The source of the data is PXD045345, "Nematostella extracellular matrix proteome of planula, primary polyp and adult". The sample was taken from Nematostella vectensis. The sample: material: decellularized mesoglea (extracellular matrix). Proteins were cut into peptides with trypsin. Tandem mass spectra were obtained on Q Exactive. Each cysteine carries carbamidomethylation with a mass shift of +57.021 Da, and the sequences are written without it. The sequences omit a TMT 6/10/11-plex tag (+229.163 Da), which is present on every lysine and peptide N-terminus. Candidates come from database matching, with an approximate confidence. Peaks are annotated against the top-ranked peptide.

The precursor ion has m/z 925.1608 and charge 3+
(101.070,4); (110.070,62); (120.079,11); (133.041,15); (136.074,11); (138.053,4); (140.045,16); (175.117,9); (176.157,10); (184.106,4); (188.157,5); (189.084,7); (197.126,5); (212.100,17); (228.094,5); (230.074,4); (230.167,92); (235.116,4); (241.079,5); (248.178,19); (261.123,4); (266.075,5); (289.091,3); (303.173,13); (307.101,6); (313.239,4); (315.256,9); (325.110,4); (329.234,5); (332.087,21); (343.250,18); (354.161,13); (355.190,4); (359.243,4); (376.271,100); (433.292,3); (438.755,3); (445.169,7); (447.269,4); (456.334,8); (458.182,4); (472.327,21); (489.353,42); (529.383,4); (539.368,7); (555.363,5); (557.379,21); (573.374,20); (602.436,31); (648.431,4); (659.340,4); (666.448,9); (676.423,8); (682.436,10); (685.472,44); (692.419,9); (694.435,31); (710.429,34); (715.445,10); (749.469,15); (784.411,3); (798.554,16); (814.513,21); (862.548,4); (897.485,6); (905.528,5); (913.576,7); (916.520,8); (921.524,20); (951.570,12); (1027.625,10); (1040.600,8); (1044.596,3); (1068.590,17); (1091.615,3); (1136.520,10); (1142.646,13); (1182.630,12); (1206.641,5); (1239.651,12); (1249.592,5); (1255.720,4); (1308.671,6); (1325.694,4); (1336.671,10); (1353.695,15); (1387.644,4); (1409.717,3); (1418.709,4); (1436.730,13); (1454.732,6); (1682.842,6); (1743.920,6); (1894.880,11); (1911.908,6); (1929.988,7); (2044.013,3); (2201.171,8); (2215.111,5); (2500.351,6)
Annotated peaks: y1 376.271; y2 489.353; y3 602.436; y4 749.469; y5 862.548; y7 1091.615; y8 1206.641; b1 343.250; b2 456.334; b3 557.379; b4 694.435; b6 921.524; b7 1068.590; b8 1182.630; b9 1239.651; b10 1353.695; b11 1454.732; b12^2+ 784.411; b13 1682.842; b15 1911.908; y1-NH3 359.243; y2-NH3 472.327; y4-CH4SO 685.472; y5-CH4SO 798.554; y6-CH4SO 913.576; y7-CH4SO 1027.625; y8-CH4SO 1142.646; b3-H2O 539.368; b4-H2O 676.423; b10-NH3 1336.671; b11-H2O 1436.730; b15-NH3 1894.880; a1 315.256; a3 529.383; a7 1040.600; a10 1325.694; internal-P[Oxidation]N 228.094; internal-DN 230.074; internal-IM[Oxidation] 261.123; internal-LDND 458.182; imm H 110.070; imm F 120.079; tag ion 230.167
Putative peptide: IITHP[Oxidation]NFNGNTLDNDIM[Oxidation]LIK (55%); alternatively IITH[Oxidation]PNFNGNTLDNDIM[Oxidation]LIK (20%)
Positional isomers that this scan does not fully resolve.
Precursor neutral mass: 2772.461 Da